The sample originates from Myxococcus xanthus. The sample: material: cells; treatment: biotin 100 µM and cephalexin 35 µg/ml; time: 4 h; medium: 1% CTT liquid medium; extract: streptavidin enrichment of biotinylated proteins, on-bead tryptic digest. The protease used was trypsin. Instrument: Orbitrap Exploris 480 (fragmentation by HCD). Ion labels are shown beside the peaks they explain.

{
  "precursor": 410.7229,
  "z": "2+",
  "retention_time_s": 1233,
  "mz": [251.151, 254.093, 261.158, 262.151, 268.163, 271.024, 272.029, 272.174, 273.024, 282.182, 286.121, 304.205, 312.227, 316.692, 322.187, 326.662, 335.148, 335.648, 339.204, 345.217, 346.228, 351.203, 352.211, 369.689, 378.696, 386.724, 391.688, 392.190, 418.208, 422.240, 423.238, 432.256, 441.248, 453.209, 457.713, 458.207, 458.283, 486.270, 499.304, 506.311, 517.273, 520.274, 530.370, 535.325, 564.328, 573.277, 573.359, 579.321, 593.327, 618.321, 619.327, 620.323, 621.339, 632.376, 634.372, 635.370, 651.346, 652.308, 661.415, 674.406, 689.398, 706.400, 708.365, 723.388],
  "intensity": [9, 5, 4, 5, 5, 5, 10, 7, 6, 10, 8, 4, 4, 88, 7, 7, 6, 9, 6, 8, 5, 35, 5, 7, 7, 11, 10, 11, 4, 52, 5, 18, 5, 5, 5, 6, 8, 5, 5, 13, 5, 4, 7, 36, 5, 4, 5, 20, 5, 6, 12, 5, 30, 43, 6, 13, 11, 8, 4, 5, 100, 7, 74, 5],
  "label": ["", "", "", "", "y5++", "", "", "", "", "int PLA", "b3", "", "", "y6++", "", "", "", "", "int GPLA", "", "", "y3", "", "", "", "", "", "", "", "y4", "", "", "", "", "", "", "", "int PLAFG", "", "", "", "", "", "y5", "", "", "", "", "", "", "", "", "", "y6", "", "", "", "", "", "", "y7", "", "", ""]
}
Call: MGPLAFGK (confidence 99%)
Modifications: none | Formula: C38H61N9O9S | Calculated monoisotopic mass: 819.4313 Da | Backbone bonds with an ion: 5 of 7 | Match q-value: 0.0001 | Protein's organism: Myxococcus xanthus | Order not shown by the fragments: F6-K8